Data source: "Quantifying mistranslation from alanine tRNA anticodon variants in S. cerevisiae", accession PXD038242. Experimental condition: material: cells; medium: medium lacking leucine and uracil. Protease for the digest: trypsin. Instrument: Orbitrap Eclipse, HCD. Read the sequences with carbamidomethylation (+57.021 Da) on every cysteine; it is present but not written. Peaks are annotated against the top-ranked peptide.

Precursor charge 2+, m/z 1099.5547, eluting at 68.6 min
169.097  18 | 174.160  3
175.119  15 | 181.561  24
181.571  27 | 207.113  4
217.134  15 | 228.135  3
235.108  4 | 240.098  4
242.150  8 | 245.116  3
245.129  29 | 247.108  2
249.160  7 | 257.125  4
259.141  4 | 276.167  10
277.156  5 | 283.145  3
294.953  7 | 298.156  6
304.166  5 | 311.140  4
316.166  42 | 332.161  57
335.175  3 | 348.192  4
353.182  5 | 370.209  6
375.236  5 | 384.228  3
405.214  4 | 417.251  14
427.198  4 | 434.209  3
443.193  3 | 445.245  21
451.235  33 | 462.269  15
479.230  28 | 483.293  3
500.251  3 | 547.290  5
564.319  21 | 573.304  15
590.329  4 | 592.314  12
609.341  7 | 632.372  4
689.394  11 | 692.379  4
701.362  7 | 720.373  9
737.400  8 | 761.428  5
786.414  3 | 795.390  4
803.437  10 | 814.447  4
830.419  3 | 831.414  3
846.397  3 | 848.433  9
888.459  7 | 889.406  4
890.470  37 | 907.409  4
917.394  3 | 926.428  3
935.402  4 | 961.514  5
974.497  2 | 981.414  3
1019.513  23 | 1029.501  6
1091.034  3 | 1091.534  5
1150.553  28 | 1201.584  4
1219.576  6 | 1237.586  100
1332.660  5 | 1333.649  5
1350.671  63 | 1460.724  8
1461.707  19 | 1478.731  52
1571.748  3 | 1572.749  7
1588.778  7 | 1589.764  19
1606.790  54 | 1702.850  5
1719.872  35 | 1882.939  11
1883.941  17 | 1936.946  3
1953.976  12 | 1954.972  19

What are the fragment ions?
y1 = 175.119; y2 = 276.167; y3 = 375.236; y4 = 462.269; y5 = 632.372; y6 = 689.394; y7 = 803.437; y8 = 890.470; y9 = 1019.513; y10 = 1150.553; y11 = 1237.586; y12 = 1350.671; y13 = 1478.731; y14 = 1606.790; y15 = 1719.872; y16 = 1882.939; y17 = 1953.976; b2 = 245.129; b3 = 316.166; b4 = 479.230; b5 = 592.314; b6 = 720.373; b7 = 848.433; b8 = 961.514; y2-17 = 259.141; y4-17 = 445.245; y7-17 = 786.414; y11-18 = 1219.576; y12-18 = 1332.660; y12-17 = 1333.649; y13-18 = 1460.724; y13-17 = 1461.707; y14-18 = 1588.778; y14-17 = 1589.764; y14-17(2+) = 795.390; y15-17 = 1702.850; y17-17 = 1936.946; b3-18 = 298.156; b7-18 = 830.419; a2 = 217.134; a4 = 451.235; a5 = 564.319; a6 = 692.379; precursor-17(2+) = 1091.034; int PA = 169.097; int AY-28 = 207.113; int GK[+42.0106] = 228.135; int AY = 235.108; int LQ = 242.150; int YL-28 = 249.160; int QQ = 257.125; int YL = 277.156; int PAY = 332.161; int AYL = 348.192; int LQQ = 370.209; int YLQ = 405.214; int LQQL = 483.293; int PAYLQ = 573.304; int PAYLQQ = 701.362; precursor-17(2+) M+1 = 1091.534; y16 M+1 = 1883.941; y17 M+1 = 1954.972

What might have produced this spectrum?
- FPAYLQQLSMESNGK[+42.0106]SVTR - almost certain

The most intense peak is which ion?
The signal at m/z 1237.586 corresponds to y11, namely the last 11 residues (SMESNGKSVTR), charge 1+.

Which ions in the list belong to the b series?
b2, b3, b4, b5, b6, b7 and b8.

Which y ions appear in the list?
y1, y2, y3, y4, y5, y6, y7, y8, y9, y10, y11, y12, y13, y14, y15, y16 and y17.